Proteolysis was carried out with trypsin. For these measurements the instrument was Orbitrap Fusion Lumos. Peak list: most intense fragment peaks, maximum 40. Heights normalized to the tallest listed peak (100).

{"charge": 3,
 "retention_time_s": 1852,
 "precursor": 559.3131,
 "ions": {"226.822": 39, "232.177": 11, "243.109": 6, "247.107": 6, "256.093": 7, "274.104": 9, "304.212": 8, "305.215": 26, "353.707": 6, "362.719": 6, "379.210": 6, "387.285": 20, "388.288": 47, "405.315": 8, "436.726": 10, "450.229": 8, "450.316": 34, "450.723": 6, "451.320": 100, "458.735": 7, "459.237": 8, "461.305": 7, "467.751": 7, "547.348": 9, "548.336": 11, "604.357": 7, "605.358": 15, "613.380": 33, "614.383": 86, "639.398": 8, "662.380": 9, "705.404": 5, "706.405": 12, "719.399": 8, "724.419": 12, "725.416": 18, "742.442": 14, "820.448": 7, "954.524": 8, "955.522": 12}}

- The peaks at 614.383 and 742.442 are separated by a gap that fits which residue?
  The match is glutamine (Q): gap 128.059, residue mass 128.059.

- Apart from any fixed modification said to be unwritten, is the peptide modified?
  Yes, the peptide is modified: a TMTpro tag on K4 and a TMTpro tag on K9.

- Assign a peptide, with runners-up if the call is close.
  1) TGDK(+304.21)NNQYK(+304.21) (confidence 99%)

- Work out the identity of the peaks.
  243.11 -> internal NQ, 256.09 -> b3-H2O, 274.10 -> b3, 305.22 -> tag ion, 353.71 -> b4++, 451.32 -> y1, 459.24 -> b6-NH3++, 467.75 -> b6++, 548.34 -> internal DK(+304.21), 605.36 -> internal GDK(+304.21), 614.38 -> y2, 662.38 -> internal DK(+304.21)N, 706.41 -> b4, 719.40 -> internal GDK(+304.21)N, 725.42 -> y3-NH3, 742.44 -> y3, 820.45 -> b5

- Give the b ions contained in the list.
  b3, b4, b5 and b6.

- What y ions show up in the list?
  y1, y2 and y3.

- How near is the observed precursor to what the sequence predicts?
  Calculated m/z: 559.3135; error: -0.7 ppm.

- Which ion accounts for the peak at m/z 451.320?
  The annotation at m/z 451.320 is y1, which stands for the last residue (K), charge 1+.